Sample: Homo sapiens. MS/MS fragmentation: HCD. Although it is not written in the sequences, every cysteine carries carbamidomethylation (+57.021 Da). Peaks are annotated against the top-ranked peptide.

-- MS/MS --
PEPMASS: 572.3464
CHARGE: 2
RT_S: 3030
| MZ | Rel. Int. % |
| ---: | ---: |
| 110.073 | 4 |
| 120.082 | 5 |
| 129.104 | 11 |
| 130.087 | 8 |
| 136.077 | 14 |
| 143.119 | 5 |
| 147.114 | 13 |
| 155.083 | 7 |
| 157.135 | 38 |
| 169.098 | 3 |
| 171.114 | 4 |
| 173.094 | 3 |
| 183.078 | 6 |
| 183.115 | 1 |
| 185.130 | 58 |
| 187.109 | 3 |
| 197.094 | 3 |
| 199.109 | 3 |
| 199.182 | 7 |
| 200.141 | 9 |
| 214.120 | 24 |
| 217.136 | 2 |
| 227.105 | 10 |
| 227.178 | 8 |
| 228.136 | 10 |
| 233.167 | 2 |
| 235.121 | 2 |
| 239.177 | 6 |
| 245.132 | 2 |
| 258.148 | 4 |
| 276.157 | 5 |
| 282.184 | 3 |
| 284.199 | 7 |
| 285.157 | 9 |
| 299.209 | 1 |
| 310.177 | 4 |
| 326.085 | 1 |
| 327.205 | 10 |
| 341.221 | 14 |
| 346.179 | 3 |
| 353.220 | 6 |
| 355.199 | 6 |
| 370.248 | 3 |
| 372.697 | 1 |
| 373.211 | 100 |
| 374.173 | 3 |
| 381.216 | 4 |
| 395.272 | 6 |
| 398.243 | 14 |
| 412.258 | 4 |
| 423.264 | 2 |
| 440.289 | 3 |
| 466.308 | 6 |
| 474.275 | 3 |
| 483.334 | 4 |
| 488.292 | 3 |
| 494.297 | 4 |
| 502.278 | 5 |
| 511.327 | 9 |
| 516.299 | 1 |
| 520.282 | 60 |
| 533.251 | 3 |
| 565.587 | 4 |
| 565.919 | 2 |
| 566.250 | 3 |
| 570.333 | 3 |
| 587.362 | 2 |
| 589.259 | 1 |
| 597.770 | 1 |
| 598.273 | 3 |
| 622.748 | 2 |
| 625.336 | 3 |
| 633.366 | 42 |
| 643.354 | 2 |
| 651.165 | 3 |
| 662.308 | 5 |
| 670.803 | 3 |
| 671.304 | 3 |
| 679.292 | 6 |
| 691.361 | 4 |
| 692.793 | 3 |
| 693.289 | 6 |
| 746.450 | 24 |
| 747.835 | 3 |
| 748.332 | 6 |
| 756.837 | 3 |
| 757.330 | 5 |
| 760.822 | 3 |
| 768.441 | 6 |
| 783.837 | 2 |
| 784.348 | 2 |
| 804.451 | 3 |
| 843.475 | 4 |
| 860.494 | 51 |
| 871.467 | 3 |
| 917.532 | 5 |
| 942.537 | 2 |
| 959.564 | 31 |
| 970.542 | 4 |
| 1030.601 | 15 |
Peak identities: 147.11 [y1 +K], 276.16 [y2 +E], 373.21 [y3 +P], 520.28 [y4 +F], 633.37 [y5 +I], 746.45 [y6 +I], 860.49 [y7 +N], 959.56 [y8 +V], 1030.60 [y9 +A], 185.13 [b2 +LA], 284.20 [b3 +V], 398.24 [b4 +N], 511.33 [b5 +I], 129.10 [y1-H2O], 130.09 [y1-NH3], 258.15 [y2-H2O], 355.20 [y3-H2O], 843.48 [y7-NH3], 942.54 [y8-NH3], 381.22 [b4-NH3], 494.30 [b5-NH3], 157.14 [a2], 370.25 [a4], 483.33 [a5], 143.12 [int(AV-CO)], 171.11 [int(AV)], 199.11 [int(PE-CO)], 199.18 [int(II-CO)], 200.14 [int(NI-CO)], 214.12 [int(VN)], 217.14 [int(FP-CO)], 227.11 [int(PE)], 227.18 [int(II)], 228.14 [int(NI)], 245.13 [int(FP)], 285.16 [int(AVN)], 327.21 [int(VNI)], 341.22 [int(NII)], 374.17 [int(FPE)], 440.29 [int(VNII)], 488.29 [int(NIIF)], 120.08 [imm. F]
Candidate peptides:
  LAVNIIFPEK	0.99
PTMs: none | Chemical formula: C55H90N12O14 | Precursor error: +7.3 ppm | Explained intensity: 76% | Cleavages seen: 9 of 9